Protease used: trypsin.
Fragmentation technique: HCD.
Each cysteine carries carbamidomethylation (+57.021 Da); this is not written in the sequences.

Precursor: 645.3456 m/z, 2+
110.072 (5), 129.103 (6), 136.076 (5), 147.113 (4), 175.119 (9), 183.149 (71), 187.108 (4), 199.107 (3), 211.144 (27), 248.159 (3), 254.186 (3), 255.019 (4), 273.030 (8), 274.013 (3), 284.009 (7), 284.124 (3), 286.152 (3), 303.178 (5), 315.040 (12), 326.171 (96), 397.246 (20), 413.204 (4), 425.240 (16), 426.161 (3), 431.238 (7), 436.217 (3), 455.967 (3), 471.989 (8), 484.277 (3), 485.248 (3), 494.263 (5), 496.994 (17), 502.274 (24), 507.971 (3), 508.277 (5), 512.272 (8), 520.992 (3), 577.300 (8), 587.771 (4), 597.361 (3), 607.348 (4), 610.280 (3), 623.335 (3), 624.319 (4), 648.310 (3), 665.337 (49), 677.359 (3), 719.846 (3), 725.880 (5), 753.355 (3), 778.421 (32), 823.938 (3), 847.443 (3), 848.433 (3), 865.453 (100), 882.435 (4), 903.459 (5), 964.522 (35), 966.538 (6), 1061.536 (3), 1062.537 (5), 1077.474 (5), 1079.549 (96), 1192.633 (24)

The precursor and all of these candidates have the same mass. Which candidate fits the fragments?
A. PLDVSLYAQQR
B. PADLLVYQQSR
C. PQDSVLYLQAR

Which one? A, PLDVSLYAQQR. For the b and y ions, the match counts are 14 for A, 3 for B and 2 for C.

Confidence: secure, 99%
Matched peaks: 175.119 y1, 303.178 y2, 431.238 y3, 502.274 y4, 665.337 y5, 778.421 y6, 865.453 y7, 964.522 y8, 1079.549 y9, 1192.633 y10, 211.144 b2, 326.171 b3, 425.240 b4, 512.272 b5, 286.152 y2-NH3, 485.248 y4-NH3, 648.310 y5-NH3, 847.443 y7-H2O, 848.433 y7-NH3, 1061.536 y9-H2O, 494.263 b5-H2O, 607.348 b6-H2O, 183.149 a2, 397.246 a4, 484.277 a5, 187.108 internal VS, 136.076 Imm-Y